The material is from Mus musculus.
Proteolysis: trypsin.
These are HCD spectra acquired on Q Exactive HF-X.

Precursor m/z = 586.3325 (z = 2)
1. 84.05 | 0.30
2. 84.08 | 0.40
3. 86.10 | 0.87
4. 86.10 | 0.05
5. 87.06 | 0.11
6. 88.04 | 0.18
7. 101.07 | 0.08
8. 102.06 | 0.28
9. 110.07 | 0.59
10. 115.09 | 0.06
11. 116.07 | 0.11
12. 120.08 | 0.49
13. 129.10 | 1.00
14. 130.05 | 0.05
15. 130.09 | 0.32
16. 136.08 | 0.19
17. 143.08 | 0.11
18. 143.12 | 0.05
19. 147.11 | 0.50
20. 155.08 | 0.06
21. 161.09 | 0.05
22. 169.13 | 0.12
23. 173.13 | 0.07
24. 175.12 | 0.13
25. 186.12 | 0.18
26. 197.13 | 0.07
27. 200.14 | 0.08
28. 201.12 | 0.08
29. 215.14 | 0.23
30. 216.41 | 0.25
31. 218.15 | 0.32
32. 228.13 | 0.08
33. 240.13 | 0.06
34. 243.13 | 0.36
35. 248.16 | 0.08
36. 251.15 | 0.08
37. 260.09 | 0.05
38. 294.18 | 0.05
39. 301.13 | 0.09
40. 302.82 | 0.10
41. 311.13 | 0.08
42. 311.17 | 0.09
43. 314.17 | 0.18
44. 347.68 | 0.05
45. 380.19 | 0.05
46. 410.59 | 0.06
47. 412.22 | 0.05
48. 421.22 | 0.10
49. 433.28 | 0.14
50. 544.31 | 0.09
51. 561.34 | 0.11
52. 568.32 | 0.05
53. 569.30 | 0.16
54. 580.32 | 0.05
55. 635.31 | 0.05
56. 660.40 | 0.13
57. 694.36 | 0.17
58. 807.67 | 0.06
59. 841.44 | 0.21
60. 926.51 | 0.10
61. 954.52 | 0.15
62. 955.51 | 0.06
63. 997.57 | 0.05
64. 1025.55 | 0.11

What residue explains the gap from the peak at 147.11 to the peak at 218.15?
Gap 71.04: alanine (A), residue mass 71.04.

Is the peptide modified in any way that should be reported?
Yes, the peptide bears cyclisation to pyroglutamate on the N-terminus.

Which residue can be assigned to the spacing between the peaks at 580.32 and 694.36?
The spacing comes out at 114.04. That corresponds to asparagine (N), residue mass 114.04.

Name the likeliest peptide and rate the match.
(pyro)-QAQLRNFLAK
Assignment confidence: 0.98

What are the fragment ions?
147.11 is y(1), 218.15 is y(2), 311.13 is b(3), 580.32 is b(5), 694.36 is b(6), 347.68 is b(6)^2+, 841.44 is b(7), 421.22 is b(7)^2+, 954.52 is b(8), 1025.55 is b(9), 129.10 is y(1)-H2O, 130.09 is y(1)-NH3, 200.14 is y(2)-H2O, 201.12 is y(2)-NH3, 412.22 is b(7)-H2O^2+, 84.05 is a(1), 155.08 is a(2), 84.08 is imm(K-NH3), 86.10 is imm(L/I), 87.06 is imm(N), 101.07 is imm(Q), 120.08 is imm(F)

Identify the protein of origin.
Nuclear pore complex protein Nup214 (Nup214, Q80U93), residues 934 to 943.

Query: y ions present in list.
y1 and y2.